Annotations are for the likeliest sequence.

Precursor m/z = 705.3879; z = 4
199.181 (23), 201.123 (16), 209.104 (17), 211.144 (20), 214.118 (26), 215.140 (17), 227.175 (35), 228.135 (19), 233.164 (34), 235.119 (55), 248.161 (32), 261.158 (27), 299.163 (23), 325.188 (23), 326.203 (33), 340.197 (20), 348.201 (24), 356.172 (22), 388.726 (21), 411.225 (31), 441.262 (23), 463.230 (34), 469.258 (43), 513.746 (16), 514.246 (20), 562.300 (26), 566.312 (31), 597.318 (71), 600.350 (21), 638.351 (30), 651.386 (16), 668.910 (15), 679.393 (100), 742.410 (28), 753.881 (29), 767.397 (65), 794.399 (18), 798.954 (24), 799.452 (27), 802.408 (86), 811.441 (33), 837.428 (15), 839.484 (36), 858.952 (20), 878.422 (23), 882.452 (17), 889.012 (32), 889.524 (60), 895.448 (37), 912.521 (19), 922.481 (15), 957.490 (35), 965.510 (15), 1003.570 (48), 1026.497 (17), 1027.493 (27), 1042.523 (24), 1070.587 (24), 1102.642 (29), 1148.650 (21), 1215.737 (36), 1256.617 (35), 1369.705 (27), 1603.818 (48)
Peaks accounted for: 248.161: y2 +TK | 411.225: y3 +Y | 638.351: y5 +NL | 767.397: y6 +E | 895.448: y7 +Q | 1042.523: y8 +F | 1256.617: y10 +DV | 1369.705: y11 +I | 753.881: y12^2 +H | 1603.818: y13 +P | 802.408: y13^2 | 858.952: y14^2 +I | 965.510: y16^2 +NV | 1070.587: y18^2 +PL | 261.158: b2 +IF | 469.258: b4 +AH | 566.312: b5 +P | 679.393: b6 +L | 340.197: b6^2 | 388.726: b7^2 +P | 889.524: b8 +L | 1003.570: b9 +N | 1102.642: b10 +V | 1215.737: b11 +I | 839.484: b15^2 | 889.012: b16^2 +V | 878.422: y7-NH3 | 562.300: y9-H2O^2 | 233.164: a2 | 441.262: a4 | 209.104: internal-AH | 211.144: internal-PL | 214.118: internal-NV | 228.135: internal-LN | 235.119: internal-HP | 325.188: internal-PLN | 348.201: internal-HPL | 356.172: internal-FAH | 463.230: internal-PHID
Peptide candidates:
1. IFAHPLPLNVIPHIDVFQENLYTK (confidence 99%)
Modified residues: none
Chemical formula: C135H204N32O34
Precursor error: +0.3 ppm
Bond coverage: 19 of 23
Protein: aspartate-semialdehyde dehydrogenase (Esi_0002_0158, D7FQ51)
Position in protein: 190-213
Species: Ectocarpus siliculosus
Neutral mass: 2817.522 Da
Stretches of unproven order: I1-F2, A3-H4, N20-L21, T23-K24

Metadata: Sample origin: Ectocarpus siliculosus. Recorded for this sample: strain: Ec32; material: histones from isolated nuclei; extract: acid-extracted histones, SDS-PAGE gel band, protease digest. The sample was digested using trypsin. How were the spectra acquired? On Q Exactive HF-X, using HCD.